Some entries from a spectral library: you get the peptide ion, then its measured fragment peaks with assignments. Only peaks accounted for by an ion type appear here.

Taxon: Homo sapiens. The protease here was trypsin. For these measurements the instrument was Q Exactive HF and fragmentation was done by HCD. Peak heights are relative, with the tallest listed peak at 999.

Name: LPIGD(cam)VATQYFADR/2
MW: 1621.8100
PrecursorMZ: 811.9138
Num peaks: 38
120.082 137 imm. F
136.077 140 imm. Y
143.118 86 int. IG-CO
171.113 51 int. IG
175.119 457 y1
176.121 33 y1 isotope
183.149 986 a2
211.144 655 b2
230.078 110 int. GD(cam)
268.165 128 int. PIG
272.126 34 int. D(cam)V
290.149 45 y2
324.228 53 b3
329.146 62 int. GD(cam)V
343.163 112 int. IGD(cam)
344.158 28 y3-NH3
361.182 72 y3
381.250 77 b4
440.214 230 int. PIGD(cam)
508.252 91 y4
525.302 33 a5
539.284 120 int. PIGD(cam)V
553.298 87 b5
671.319 157 y5
746.359 31 y13-H2O^2
755.372 247 y13^2
755.871 291 y13^2 isotope
782.351 32 y6-NH3
799.370 114 y6
802.904 42 parent-H2O^2
900.419 297 y7
953.440 33 y8-H2O
954.433 44 y8-NH3
971.458 642 y8
1070.531 224 y9
1242.581 207 y10
1299.598 999 y11
1412.685 417 y12
Certainty: probable, 90%